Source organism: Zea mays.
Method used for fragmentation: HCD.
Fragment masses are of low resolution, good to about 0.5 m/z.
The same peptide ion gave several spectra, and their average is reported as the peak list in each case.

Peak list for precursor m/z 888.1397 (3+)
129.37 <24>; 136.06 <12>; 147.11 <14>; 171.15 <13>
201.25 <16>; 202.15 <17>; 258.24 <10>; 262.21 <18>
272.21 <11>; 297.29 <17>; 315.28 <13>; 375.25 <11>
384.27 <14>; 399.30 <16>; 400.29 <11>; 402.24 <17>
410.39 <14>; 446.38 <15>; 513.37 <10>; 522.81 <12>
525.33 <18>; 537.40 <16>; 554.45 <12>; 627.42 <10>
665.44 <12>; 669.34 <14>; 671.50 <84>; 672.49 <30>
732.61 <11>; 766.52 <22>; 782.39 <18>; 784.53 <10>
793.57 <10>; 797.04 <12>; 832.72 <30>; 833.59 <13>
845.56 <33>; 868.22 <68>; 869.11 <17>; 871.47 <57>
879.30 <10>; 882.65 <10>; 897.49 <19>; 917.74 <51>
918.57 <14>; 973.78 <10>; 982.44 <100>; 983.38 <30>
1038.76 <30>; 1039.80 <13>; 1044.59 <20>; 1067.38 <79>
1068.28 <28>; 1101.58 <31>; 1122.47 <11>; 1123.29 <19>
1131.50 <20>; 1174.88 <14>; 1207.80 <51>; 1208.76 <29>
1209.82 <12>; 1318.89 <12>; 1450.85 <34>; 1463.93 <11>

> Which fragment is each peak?
147.11: y1 +K
262.21: y2 +D
375.25: y3 +I
446.38: y4 +A
671.50: y6 +PQ
784.53: y7 +I
1207.80: y11
1463.93: y13 +QQ
732.61: y13 2+
797.04: y14 2+ +E
832.72: y15 2+ +A
868.22: y16 2+ +A
917.74: y17 2+ +V
1038.76: y19 2+ +LE
1067.38: y20 2+ +G
1131.50: y21 2+ +Q
1174.88: y22 2+ +S
201.25: b2 +LS
315.28: b3 +N
402.24: b4 +S
766.52: y7-H2O
297.29: b3-H2O
384.27: b4-H2O
513.37: b5-NH3
982.44: y9 or y18 2+
672.49: y6 isotope
1208.76: y11 isotope

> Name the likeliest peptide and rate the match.
LSNSQGLEVAAEQQPKPTIPQAIDK (confidence 99%)